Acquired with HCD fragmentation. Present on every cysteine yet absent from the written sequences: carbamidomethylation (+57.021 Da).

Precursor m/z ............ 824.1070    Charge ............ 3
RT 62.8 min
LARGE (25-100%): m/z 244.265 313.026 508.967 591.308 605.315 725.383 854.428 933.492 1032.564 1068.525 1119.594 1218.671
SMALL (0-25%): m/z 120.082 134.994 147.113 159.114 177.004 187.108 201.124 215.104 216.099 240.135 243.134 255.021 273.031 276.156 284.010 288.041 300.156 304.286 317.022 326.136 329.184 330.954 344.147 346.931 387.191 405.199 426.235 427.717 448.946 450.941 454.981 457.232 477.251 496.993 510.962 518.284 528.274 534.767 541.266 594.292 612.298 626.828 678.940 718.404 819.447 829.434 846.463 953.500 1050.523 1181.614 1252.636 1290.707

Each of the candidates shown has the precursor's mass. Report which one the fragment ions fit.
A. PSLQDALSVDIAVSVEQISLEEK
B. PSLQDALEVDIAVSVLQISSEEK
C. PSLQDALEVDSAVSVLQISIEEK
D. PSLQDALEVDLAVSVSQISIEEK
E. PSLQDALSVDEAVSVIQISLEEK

Option D.

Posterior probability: 99%
Matched peaks: y1 = 147.113; internal VS-CO = 159.114; internal VS = 187.108; internal SL = 201.124; internal VD = 215.104; internal SQ = 216.099; internal LE = 243.134; y2 = 276.156; internal DAL = 300.156; internal EVD-H2O = 326.136; internal SLQ = 329.184; internal EVD = 344.147; y3-H2O = 387.191; y3 = 405.199; b4 = 426.235; internal LEVD = 457.232; y4 = 518.284; b5 = 541.266; b6-H2O = 594.292; y5 = 605.315; b6 = 612.298; y6 = 718.404; b7 = 725.383; y7-NH3 = 829.434; y7 = 846.463; b8 = 854.428; y8 = 933.492; b9 = 953.500; y9 = 1032.564; b10-H2O = 1050.523; b10 = 1068.525; y10 = 1119.594; b11 = 1181.614; y11 = 1218.671; b12 = 1252.636